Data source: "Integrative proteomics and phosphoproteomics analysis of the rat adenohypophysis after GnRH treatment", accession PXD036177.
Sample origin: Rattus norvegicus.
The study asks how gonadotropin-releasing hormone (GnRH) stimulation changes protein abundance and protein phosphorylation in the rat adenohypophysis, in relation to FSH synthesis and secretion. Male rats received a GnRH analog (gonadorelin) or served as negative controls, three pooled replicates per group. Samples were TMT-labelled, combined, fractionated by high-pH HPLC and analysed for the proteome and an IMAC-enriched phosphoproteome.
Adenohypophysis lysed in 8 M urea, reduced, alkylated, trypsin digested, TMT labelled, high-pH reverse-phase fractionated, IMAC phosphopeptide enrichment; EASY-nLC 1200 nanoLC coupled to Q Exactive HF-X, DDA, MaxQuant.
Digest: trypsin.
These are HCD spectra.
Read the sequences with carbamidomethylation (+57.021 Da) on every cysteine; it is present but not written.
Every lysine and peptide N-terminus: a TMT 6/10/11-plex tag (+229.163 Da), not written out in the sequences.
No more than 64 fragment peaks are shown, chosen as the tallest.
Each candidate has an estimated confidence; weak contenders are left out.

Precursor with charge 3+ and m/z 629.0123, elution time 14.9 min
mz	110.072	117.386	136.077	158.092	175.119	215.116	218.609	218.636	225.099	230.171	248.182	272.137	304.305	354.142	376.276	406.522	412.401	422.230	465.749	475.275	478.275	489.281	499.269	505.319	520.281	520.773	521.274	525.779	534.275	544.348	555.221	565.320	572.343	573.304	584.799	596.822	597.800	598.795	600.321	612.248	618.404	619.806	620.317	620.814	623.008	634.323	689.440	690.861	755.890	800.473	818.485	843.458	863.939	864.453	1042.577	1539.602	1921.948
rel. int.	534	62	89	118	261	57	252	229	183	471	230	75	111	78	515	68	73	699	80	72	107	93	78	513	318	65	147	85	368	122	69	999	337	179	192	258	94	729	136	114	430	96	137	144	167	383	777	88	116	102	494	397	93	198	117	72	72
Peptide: RGPTSDSHEALEK
Est. probability: 99%
Other possibilities: none found
Modified residues: only the fixed ones; Error: +2.3 ppm; Bond coverage: 7 of 12; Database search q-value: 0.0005; Neutral mass: 1884.015 Da; Order not shown by the fragments: R1-D6
Peaks accounted for: 110.072 -> imm H, 225.099 -> int SH, 230.171 -> cleaved tag, 354.142 -> int SHE, 376.276 -> y1, 422.230 -> b6^2+, 465.749 -> b7^2+, 478.275 -> y6^2+, 505.319 -> y2, 534.275 -> b8^2+, 598.795 -> b9^2+, 618.404 -> y3, 623.008 -> precursor-18^3+, 634.323 -> b10^2+, 689.440 -> y4, 690.861 -> b11^2+, 800.473 -> y5-18, 818.485 -> y5, 843.458 -> b6, 1042.577 -> y7